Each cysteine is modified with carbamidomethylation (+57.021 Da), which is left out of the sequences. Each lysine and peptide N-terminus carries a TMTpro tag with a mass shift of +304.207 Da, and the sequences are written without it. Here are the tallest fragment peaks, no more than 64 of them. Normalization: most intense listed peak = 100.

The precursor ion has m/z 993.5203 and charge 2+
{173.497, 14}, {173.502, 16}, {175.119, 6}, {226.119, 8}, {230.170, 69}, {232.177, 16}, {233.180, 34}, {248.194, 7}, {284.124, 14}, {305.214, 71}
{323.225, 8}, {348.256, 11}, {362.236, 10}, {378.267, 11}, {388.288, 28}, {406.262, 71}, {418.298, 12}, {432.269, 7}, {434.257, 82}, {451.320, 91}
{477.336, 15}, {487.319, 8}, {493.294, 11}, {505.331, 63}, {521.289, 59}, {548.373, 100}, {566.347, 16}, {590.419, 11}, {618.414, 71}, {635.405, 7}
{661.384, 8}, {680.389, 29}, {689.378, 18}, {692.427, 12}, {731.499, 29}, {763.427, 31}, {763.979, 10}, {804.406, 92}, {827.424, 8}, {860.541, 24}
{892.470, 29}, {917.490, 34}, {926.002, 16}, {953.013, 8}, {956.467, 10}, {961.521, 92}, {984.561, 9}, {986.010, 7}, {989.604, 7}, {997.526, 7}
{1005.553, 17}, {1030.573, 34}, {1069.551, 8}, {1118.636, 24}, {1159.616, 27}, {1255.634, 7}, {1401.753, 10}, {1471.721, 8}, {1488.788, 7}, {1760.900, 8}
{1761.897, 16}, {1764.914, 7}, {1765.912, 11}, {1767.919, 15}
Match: ESPADLLEM[Oxidation]NDK
Match probability: 0.99
Close rivals: none close
Calculated mass: 1985.0273 Da
Precursor error: -0.6 ppm
Share of listed intensity explained: 55%
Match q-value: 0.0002
Protein: Reticulon-3 (Rtn3, Q6RJR6)
Position in protein: 248-259
Taxon: Rattus norvegicus
Neutral mass: 1985.026 Da
What each peak is:
284.12 internal PAD
305.21 intact tag
406.26 a1
434.26 b1
451.32 y1
493.29 a2
521.29 b2
566.35 y2
661.38 a4
680.39 y3
689.38 b4
763.43 y4-CH4SO
804.41 b5
827.42 y4
892.47 y5-CH4SO
917.49 b6
956.47 y5
961.52 parent-CH4SO^2+
1005.55 y6-CH4SO
1030.57 b7
1069.55 y6
1118.64 y7-CH4SO
1159.62 b8
1401.75 y10-CH4SO
1471.72 b11-CH4SO
1488.79 y11-CH4SO

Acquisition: The sample is from Rattus norvegicus. Proteolytic enzyme: trypsin. Run on Orbitrap Fusion, fragmented with HCD.